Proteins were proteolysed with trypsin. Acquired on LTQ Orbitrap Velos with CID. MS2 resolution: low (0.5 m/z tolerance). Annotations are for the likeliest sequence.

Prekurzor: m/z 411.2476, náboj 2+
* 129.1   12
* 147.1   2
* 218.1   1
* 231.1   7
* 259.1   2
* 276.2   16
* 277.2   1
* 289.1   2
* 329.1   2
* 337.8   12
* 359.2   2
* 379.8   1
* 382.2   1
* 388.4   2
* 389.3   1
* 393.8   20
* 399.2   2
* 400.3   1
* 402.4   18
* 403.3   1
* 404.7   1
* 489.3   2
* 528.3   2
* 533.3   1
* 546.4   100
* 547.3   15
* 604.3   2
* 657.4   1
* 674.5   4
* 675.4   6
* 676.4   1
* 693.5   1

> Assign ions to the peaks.
388.4 [y4], 546.4 [y6 +GT], 674.5 [y7 +K], 337.8 [y7^2], 276.2 [b2 +FK], 533.3 [b5 +GTV], 675.4 [b7 +AA], 129.1 [y1-H2O], 528.3 [y6-H2O], 402.4 [precursor-H2O^2], 547.3 [y6 isotope], 676.4 [b7 isotope]

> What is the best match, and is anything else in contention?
{"FKGTVAAK": "99%"}

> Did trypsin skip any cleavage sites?
1 in total, after K2.